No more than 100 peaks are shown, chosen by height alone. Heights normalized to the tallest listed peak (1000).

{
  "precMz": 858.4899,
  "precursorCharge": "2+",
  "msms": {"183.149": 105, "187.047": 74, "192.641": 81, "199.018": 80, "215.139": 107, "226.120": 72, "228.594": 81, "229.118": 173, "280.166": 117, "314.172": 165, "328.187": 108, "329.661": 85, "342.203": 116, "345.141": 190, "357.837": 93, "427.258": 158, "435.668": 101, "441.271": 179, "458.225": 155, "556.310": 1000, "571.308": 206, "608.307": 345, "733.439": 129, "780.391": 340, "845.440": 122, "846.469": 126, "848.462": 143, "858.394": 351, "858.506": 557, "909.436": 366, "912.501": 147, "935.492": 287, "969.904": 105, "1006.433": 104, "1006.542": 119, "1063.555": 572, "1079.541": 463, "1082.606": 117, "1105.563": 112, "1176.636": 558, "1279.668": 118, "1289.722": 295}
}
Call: VDVLLLQSDLANFLR
Confidence: 0.99
Intensity explained: 29%
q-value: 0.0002
Species: Saccharomyces cerevisiae
Order taken from the database: V1-V3, L10-R15
Annotation: 733.44 y6, 848.46 y7, 935.49 y8, 1063.56 y9, 1176.64 y10, 1289.72 y11, 314.17 b3, 427.26 b4, 328.19 DVL internal, 441.27 DVLL internal

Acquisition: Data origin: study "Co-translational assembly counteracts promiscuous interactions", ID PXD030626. Source organism: Saccharomyces cerevisiae. Recorded for this sample: material: affinity pull-down eluate. Protease used: trypsin. Data were collected on Orbitrap Fusion Lumos. These are deconvoluted peaks, so an ion of higher charge, the precursor included, can appear at its 1+ m/z.